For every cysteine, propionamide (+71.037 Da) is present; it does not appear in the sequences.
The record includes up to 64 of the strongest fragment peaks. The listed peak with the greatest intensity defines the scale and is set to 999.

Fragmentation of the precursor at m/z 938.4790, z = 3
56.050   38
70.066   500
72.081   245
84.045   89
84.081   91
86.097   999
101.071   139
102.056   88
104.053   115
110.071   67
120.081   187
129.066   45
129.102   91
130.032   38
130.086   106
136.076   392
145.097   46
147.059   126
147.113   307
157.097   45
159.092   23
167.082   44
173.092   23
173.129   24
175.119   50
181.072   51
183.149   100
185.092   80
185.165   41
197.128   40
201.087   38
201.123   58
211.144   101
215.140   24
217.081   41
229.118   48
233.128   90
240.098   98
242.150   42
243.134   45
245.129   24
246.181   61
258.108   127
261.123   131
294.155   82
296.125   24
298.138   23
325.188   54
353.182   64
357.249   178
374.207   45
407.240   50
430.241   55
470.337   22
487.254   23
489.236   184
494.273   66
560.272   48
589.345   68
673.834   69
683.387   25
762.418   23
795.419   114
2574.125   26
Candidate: [+43.0058]-HLLSLMGIPYLDAPSEAEASCAALVK
ID confidence: low, 40%
Alternative assignments: n/a
Peak assignments:
56.050   38 unknown
70.066   500 immonium P
72.081   245 immonium V
84.045   89 immonium E-H2O
84.081   91 immonium K-NH3
86.097   999 immonium L/I
101.071   139 unknown
102.056   88 immonium E
104.053   115 immonium M
110.071   67 immonium H
120.081   187 unknown
129.066   45 unknown
129.102   91 y1-H2O
130.032   38 unknown
130.086   106 y1-NH3
136.076   392 immonium Y
145.097   46 unknown
147.059   126 unknown
147.113   307 y1
157.097   45 int PS-CO
159.092   23 unknown
167.082   44 int PS-H2O
173.092   23 int EA-CO
173.129   24 int LS-CO
175.119   50 unknown
181.072   51 b1
183.149   100 int IP-CO
185.092   80 int PS
185.165   41 unknown
197.128   40 unknown
201.087   38 int EA
201.123   58 int LS
211.144   101 int IP
215.140   24 unknown
217.081   41 int SE
229.118   48 int LD
233.128   90 int PY-CO
240.098   98 unknown
242.150   42 unknown
243.134   45 unknown
245.129   24 unknown
246.181   61 y2
258.108   127 unknown
261.123   131 int PY
294.155   82 b2
296.125   24 unknown
298.138   23 unknown
325.188   54 unknown
353.182   64 unknown
357.249   178 unknown
374.207   45 int IPY
407.240   50 b3
430.241   55 unknown
470.337   22 unknown
487.254   23 unknown
489.236   184 int PYLD
494.273   66 b4
560.272   48 int PYLDA
589.345   68 b5-H2O
673.834   69 y13 2+
683.387   25 unknown
762.418   23 y7
795.419   114 b7
2574.125   26 unknown

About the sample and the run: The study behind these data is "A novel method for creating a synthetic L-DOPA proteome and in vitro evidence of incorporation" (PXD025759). The sample analysed here came from Homo sapiens. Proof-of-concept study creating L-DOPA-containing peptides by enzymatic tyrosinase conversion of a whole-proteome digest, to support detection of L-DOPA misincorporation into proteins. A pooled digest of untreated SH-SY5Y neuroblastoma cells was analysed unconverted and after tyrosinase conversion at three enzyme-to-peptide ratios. Recorded for this sample: strain: SH-SY5Y; material: cell lysate tryptic digest (pooled, untreated cells); treatment: none (unconverted control digest); dose: none. Digestion enzyme: trypsin. Data were collected on Q Exactive.